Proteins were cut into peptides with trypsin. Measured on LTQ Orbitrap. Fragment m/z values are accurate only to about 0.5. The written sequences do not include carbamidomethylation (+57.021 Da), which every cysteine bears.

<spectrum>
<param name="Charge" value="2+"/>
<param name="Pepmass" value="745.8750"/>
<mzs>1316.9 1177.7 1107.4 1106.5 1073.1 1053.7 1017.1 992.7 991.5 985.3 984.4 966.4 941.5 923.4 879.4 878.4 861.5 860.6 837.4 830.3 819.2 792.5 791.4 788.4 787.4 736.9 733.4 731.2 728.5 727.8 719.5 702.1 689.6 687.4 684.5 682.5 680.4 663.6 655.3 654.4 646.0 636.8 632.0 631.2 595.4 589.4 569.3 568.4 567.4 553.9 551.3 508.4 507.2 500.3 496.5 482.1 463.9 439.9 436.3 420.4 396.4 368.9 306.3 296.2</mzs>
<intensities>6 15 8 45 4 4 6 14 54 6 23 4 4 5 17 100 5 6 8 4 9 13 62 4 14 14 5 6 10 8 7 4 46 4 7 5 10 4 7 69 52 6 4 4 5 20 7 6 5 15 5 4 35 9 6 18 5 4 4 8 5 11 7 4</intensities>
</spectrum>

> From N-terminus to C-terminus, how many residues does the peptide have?
A total of 13 residues.

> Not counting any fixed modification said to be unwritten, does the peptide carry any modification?
No, nothing to report.

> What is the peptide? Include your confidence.
ISLADLSHFSNMR, firm, 99%

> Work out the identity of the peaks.
296.2 b3-H2O, 306.3 y2, 439.9 y7++, 482.1 b5-H2O, 500.3 b5, 507.2 y4, 508.4 y4 13C, 553.9 y9++, 589.4 y10++, 595.4 b6-H2O, 646.0 y11++, 654.4 y5, 655.3 y5 13C, 680.4 y12-H2O++, 682.5 b7-H2O, 689.6 y12++, 736.9 prec-H2O++, 791.4 y6, 792.5 y6 13C, 837.4 b8, 878.4 y7, 879.4 y7 13C, 991.5 y8, 1053.7 b10-H2O, 1106.5 y9, 1107.4 y9 13C, 1177.7 y10

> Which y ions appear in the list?
y2, y4, y5, y6, y7, y8, y9, y10, y11 and y12.

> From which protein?
glutathione transferase (Os01g0369700, A0A0P0V353), residues 179 to 191; number of other genes with the same peptide: 2.

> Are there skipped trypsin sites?
There are none.